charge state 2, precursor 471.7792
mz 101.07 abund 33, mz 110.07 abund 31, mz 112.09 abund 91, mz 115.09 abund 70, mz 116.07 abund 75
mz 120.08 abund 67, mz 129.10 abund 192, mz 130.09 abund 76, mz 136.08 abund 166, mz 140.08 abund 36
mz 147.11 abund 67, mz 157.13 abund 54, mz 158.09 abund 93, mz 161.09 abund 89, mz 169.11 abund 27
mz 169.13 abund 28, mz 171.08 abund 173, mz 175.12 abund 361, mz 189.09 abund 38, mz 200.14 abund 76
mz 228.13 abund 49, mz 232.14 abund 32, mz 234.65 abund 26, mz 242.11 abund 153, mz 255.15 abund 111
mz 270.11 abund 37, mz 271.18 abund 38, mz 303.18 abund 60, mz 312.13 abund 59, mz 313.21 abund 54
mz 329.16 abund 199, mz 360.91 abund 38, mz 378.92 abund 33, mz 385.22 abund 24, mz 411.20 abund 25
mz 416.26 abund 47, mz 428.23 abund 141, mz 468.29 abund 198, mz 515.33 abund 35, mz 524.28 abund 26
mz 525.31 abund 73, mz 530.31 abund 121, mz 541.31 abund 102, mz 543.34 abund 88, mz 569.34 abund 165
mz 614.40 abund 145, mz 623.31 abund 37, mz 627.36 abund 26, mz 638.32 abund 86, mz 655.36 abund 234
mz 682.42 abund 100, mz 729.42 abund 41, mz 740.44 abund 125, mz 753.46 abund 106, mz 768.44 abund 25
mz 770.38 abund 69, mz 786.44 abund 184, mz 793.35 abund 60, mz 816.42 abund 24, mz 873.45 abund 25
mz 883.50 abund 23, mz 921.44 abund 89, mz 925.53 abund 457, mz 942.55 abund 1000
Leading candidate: RGDVLNIR (0.99)
Formula: C39H71N15O12
Calculated mass: 941.5407 Da
Precursor mass error: +3.4 ppm
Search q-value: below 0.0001
Protein: Uncharacterized protein (FUT82_04485, A0A0B7GW31)
Measured neutral mass: 941.544 Da
Fragment ions: p 942.55; y1 175.12; b6 655.36; b3 329.16; y7 786.44; y5 614.40; b4 428.23; a7 740.44; b5 541.31; y1-NH3 158.09; immonium R-NH3 112.09; b6-NH3 638.32; b3-NH3 312.13; y6 729.42; y2-NH3 271.18; y4 515.33; b5-NH3 524.28; a6 627.36; b7 768.44; b4-NH3 411.20; y3-NH3 385.22

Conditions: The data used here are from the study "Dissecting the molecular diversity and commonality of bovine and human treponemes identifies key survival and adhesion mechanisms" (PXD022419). Recorded for this sample: material: cell pellet. Proteins were cut into peptides with trypsin. Instrument: Q Exactive.